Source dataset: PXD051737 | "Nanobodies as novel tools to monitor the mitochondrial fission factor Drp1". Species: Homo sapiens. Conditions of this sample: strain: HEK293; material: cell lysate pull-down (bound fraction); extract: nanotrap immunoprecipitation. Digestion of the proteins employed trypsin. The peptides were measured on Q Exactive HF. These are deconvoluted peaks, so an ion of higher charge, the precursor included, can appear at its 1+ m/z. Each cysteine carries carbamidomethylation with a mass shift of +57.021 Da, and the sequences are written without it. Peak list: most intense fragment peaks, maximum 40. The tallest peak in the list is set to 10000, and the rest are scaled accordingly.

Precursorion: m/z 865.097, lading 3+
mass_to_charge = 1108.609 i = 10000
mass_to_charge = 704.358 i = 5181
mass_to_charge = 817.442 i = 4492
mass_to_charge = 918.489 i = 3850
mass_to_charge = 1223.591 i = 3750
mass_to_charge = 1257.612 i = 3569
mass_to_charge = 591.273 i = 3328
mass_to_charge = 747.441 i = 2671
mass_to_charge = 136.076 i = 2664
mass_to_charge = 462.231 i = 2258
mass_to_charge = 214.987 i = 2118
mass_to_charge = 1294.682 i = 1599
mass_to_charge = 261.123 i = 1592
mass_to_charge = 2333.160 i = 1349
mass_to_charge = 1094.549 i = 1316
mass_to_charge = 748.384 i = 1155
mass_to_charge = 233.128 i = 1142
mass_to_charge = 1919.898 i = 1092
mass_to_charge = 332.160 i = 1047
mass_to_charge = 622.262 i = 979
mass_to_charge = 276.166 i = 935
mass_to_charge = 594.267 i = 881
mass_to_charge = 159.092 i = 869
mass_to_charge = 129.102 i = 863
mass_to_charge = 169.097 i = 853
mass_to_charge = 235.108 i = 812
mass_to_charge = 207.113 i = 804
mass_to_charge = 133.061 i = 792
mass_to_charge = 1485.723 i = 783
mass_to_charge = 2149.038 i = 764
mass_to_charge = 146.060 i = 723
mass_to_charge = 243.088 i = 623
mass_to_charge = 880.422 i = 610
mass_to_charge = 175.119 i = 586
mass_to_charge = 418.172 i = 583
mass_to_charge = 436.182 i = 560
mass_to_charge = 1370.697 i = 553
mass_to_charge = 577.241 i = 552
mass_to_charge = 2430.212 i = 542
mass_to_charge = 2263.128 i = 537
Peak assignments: 175.119 = y1 +R, 276.166 = y2 +T, 462.231 = y4 +GE, 591.273 = y5 +E, 704.358 = y6 +L, 817.442 = y7 +L, 918.489 = y8 +T, 1223.591 = y10 +DW(kyn), 1919.898 = y16, 2149.038 = y18 +TK, 2333.160 = y20 +AL, 2430.212 = y21 +P, 261.123 = b2 +YP, 332.160 = b3 +A, 1257.612 = b11, 1370.697 = b12 +I, 1485.723 = b13 +D, 233.128 = a2, 169.097 = internal PA, 136.076 = Y immonium, 159.092 = W immonium
Putative peptide: YPALTKPENQDIDW(kyn)TLLEGETR 0.90
PTMs: oxidation to kynurenine on W14 | Elemental formula: C114H177N29O40 | Monoisotopic mass: 2592.2708 Da | Intensity explained: 59% | Bond coverage: 15 of 21 | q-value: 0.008 | Source protein: Plastin-3 (PLS3, P13797) | Protein positions: 377-398